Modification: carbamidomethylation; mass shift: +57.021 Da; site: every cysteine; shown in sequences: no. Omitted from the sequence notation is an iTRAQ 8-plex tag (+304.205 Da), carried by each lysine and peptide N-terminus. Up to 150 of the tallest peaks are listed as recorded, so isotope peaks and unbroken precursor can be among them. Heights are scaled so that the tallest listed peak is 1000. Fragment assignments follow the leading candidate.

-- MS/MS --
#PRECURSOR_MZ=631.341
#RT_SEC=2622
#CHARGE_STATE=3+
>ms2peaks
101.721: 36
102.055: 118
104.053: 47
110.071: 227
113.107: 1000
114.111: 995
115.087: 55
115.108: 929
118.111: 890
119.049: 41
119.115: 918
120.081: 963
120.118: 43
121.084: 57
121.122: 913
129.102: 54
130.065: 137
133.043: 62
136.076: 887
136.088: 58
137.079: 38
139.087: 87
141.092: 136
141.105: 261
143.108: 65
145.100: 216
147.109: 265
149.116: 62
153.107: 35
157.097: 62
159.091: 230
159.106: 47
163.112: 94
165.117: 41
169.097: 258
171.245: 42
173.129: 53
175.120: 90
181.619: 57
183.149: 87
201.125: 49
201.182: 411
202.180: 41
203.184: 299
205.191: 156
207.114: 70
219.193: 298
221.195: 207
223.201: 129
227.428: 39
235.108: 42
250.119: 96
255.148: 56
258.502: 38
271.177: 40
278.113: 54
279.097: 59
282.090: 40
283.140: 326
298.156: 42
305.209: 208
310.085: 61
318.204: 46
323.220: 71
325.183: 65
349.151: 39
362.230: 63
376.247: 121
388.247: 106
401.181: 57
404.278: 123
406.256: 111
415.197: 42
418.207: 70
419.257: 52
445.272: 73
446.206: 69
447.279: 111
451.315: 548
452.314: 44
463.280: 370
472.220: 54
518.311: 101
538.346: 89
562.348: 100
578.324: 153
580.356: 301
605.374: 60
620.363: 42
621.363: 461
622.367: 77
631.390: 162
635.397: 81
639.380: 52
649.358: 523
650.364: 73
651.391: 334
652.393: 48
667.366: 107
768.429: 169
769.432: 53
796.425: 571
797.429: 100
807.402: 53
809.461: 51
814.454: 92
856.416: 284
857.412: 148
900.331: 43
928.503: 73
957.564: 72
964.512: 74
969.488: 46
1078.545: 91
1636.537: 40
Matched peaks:
y1 +K	451.315
y2 +E	580.356
y3 +A	651.391
y4 +Y	814.454
y5 +N	928.503
b1 +T	406.256
b2 +G	463.280
b3 +W	649.358
b4 +F	796.425
b6 +PA	964.512
b7 +N	1078.545
y2-H2O	562.348
b2-H2O	445.272
a3	621.363
a4	768.429
int. PAN	283.140
imm. E	102.055
imm. Y	136.076
imm. W	159.091
cleaved tag	305.209
reporter ion	113.107
reporter ion	114.111
reporter ion	115.108
reporter ion	118.111
reporter ion	119.115
reporter ion	120.118
reporter ion	121.122
imm. Y+i	137.079
a3+i	622.367
b3+i	650.364
y3+i	652.393
a4+i	769.432
b4+i	797.429
Peptide matches:
1) TGWFPANYAEK: 0.99
Modified residues: only the fixed ones
Measured neutral mass: 1891.001 Da
Order not fixed by the main ion series: P5-A6

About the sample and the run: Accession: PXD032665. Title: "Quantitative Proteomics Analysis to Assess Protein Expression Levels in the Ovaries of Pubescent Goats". The material is from Capra hircus. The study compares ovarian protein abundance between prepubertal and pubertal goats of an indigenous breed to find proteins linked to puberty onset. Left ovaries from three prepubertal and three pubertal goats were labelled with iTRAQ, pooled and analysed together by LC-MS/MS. Experimental condition: strain: Anhui white goat; material: ovary; itraq mix: prepubertal and pubertal ovaries. Proteolytic enzyme: trypsin. For these measurements the instrument was Q Exactive HF.